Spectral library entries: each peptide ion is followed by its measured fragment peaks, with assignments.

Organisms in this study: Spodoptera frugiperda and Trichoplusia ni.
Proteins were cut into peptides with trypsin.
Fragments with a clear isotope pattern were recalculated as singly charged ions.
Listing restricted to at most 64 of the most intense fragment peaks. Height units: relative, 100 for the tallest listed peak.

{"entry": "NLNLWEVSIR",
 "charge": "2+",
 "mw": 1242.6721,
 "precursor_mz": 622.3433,
 "mass_to_charge": [141.103, 155.118, 159.092, 169.134, 175.119, 183.113, 200.140, 201.123, 211.108, 228.134, 308.124, 314.184, 316.128, 325.151, 342.177, 351.204, 375.236, 414.215, 455.263, 474.305, 482.275, 579.293, 603.348, 772.406, 789.426, 834.945, 902.510, 912.493, 998.536, 999.527, 1016.553, 1027.524, 1122.583, 1123.601, 1139.617, 1226.650, 1382.740],
 "y": [1, 5, 3, 1, 7, 8, 52, 1, 5, 38, 3, 1, 1, 7, 18, 1, 10, 1, 5, 18, 3, 1, 40, 4, 85, 1, 41, 3, 1, 14, 100, 3, 3, 2, 30, 5, 7],
 "ann": ["", "", "imm(W)", "", "y1", "int. SI-H2O", "a2", "int. SI", "b2-NH3", "b2", "", "a3", "int. WE", "b3-NH3", "b3", "", "y3", "int. NLW", "b4", "y4", "", "", "y5", "y6-NH3", "y6", "", "y7", "", "y8-H2O", "y8-NH3", "y8", "", "", "", "", "", ""]}
Confidence in the match: near certain, 99%

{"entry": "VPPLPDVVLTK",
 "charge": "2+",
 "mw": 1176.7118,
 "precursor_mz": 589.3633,
 "mass_to_charge": [120.081, 126.055, 130.086, 136.076, 141.101, 147.113, 157.133, 169.098, 169.134, 174.217, 175.119, 183.148, 197.128, 211.144, 215.141, 219.149, 226.081, 228.134, 240.135, 243.134, 246.518, 247.144, 248.158, 284.170, 287.136, 294.181, 308.195, 312.156, 331.175, 343.159, 407.266, 411.224, 490.226, 491.302, 522.290, 559.377, 621.356, 718.281, 718.415, 734.443, 771.461, 783.245, 821.451, 831.493, 884.526, 981.599, 981.807, 1050.456, 1064.524, 1065.507, 1078.651, 1091.607],
 "y": [3, 1, 2, 2, 1, 3, 1, 2, 21, 1, 1, 7, 15, 3, 2, 3, 2, 2, 2, 2, 1, 3, 2, 1, 2, 2, 5, 2, 1, 5, 5, 2, 2, 2, 1, 2, 5, 2, 3, 6, 35, 2, 2, 2, 4, 77, 2, 2, 4, 2, 100, 4],
 "ann": ["", "", "y1-NH3", "", "", "y1", "", "", "a2", "", "", "int. PL-CO", "b2", "int. PL", "int. LT", "", "", "", "", "", "", "", "y2", "", "", "b3", "int. PPL", "int. PDV", "", "", "b4", "int. PDVV", "", "y9^2", "int. PLPDV", "y5", "int. PLPDVV", "", "b7", "", "y7", "", "", "", "", "y9", "", "", "", "", "y10", ""]}
Confidence in the match: near certain, 99%

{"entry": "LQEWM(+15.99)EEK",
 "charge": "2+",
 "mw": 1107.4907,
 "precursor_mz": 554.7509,
 "mass_to_charge": [110.071, 116.071, 120.081, 128.071, 129.102, 130.065, 130.086, 131.118, 136.076, 141.102, 143.081, 145.097, 147.113, 159.092, 159.113, 161.092, 169.097, 169.133, 171.076, 175.119, 186.123, 187.108, 189.087, 197.128, 199.180, 201.123, 208.095, 212.103, 213.087, 217.082, 225.123, 227.175, 230.114, 240.134, 242.150, 244.165, 258.145, 260.197, 267.115, 272.172, 276.154, 277.086, 288.202, 290.080, 300.123, 387.187, 405.198, 427.163, 445.153, 488.235, 552.232, 559.322, 658.389, 674.313, 701.358, 738.309, 785.341, 789.429, 803.356, 867.351, 914.387, 977.395, 978.384, 1107.570],
 "y": [49, 14, 36, 18, 81, 12, 52, 100, 45, 12, 11, 23, 78, 23, 64, 25, 15, 14, 25, 54, 14, 17, 25, 13, 30, 15, 21, 12, 17, 13, 36, 20, 13, 19, 45, 11, 32, 17, 19, 80, 32, 17, 12, 27, 19, 26, 19, 11, 14, 18, 22, 14, 12, 29, 25, 22, 22, 17, 46, 29, 24, 19, 13, 28],
 "ann": ["", "", "", "", "y1-H2O", "", "y1-NH3", "", "", "", "", "", "y1", "imm(W)", "", "", "", "", "", "", "", "", "", "", "", "", "", "", "", "", "b2-NH3", "", "", "", "b2", "", "y2-H2O", "", "", "", "y2", "", "", "", "", "y3-H2O", "y3", "", "", "y4-CH4SO", "y4", "", "", "y5-CH4SO", "", "y5", "", "", "y6-CH4SO", "y6", "", "y7-H2O", "y7-NH3", ""]}
Confidence in the match: near certain, 99%